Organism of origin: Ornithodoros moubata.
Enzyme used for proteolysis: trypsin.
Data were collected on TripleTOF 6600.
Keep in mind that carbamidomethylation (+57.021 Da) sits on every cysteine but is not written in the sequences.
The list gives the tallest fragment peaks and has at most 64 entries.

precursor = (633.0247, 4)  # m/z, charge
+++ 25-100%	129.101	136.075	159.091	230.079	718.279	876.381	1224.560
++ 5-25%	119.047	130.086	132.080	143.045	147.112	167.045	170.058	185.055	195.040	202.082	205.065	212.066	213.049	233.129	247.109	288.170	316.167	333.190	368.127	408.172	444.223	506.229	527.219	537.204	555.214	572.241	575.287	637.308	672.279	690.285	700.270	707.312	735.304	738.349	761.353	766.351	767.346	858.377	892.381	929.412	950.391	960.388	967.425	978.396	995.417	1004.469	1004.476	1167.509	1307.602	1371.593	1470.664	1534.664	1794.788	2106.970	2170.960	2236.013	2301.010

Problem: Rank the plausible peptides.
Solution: DNEGRYPYYM(ox)GYKDEGNQWK
ID confidence: 0.99

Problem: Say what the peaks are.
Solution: 129.101 = y1-H2O | 130.086 = y1-NH3 | 136.075 = immonium Y | 147.112 = y1 | 159.091 = immonium W | 202.082 = a2 | 205.065 = int M(ox)G | 212.066 = b2-H2O | 213.049 = b2-NH3 | 230.079 = b2 | 316.167 = y2-NH3 | 333.190 = y2 | 368.127 = int YM(ox)G | 408.172 = b7-NH3^2 | 444.223 = y3-NH3 | 506.229 = int EGRY | 555.214 = b5-NH3 | 572.241 = b5 | 575.287 = y4 | 690.285 = b17^3 | 707.312 = a6 | 718.279 = b6-NH3 | 735.304 = b6 | 761.353 = y6 | 767.346 = y18^3 | 858.377 = y7-H2O | 876.381 = y7 | 967.425 = a8 | 978.396 = b8-NH3 | 995.417 = b8 | 1004.476 = y8 | 1224.560 = y10 | 1307.602 = y11-CH4SO | 1371.593 = y11 | 1470.664 = y12-CH4SO | 1534.664 = y12 | 1794.788 = y14 | 2106.970 = y17-CH4SO | 2170.960 = y17 | 2236.013 = y18-CH4SO

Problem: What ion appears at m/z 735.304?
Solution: m/z 735.304: b6, the first 6 residues (DNEGRY), charge 1+.

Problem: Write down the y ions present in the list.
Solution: y1, y2, y4, y6, y7, y8, y10, y11, y12, y14, y17 and y18.